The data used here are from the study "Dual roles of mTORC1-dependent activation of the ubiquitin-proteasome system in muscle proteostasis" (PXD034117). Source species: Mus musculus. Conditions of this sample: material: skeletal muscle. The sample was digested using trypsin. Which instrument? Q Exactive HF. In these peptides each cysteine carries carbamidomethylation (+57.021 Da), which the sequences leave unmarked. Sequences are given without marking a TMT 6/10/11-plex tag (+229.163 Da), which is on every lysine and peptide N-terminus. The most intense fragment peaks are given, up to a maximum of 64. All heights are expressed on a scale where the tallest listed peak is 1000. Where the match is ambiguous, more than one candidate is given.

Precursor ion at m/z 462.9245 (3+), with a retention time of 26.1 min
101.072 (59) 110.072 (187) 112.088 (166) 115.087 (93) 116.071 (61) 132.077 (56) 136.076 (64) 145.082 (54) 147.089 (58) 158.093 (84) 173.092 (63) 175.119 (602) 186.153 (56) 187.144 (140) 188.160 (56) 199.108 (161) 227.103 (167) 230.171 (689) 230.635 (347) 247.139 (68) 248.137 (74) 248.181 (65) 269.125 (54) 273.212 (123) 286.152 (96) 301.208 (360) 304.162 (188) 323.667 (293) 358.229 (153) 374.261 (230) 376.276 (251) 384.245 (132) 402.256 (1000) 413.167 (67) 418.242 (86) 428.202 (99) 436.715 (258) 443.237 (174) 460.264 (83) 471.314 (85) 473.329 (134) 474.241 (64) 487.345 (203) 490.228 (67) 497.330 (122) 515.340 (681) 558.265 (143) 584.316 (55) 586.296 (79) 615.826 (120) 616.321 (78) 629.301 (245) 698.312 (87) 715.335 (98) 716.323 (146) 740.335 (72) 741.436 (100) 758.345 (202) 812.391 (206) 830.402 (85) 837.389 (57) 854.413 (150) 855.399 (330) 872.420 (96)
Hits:
1) ATLPEADRER - high, 99%
PTMs: only the fixed ones
Molecular formula: C55[13C]4H100N17[15N]O20
Theoretical neutral mass: 1385.7466 Da
Error: +3.7 ppm
Explained intensity: 72%
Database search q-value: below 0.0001
From protein: Alpha-actinin-3 (Actn3, O88990)
Taxon: Mus musculus
Precursor neutral mass: 1385.752 Da
Stretches of unproven order: P4-E5, A6-D7
Explained peaks: imm R-NH3 = 112.088; y1-NH3 = 158.093; y1 = 175.119; int. PE-CO = 199.108; int. PE = 227.103; tag ion = 230.171; y3++ = 230.635; a1 = 273.212; y2-H2O = 286.152; b1 = 301.208; y2 = 304.162; y5++ = 323.667; a2 = 374.261; b2-H2O = 384.245; b2 = 402.256; int. PEAD = 413.167; y7-NH3++ = 428.202; y7++ = 436.715; y3-NH3 = 443.237; y3 = 460.264; a3 = 487.345; b3-H2O = 497.330; b3 = 515.340; y4-NH3 = 558.265; y5-NH3 = 629.301; int. PEADRE = 698.312; b5 = 741.436; y6-NH3 = 758.345; y7-H2O = 854.413; y7-NH3 = 855.399; y7 = 872.420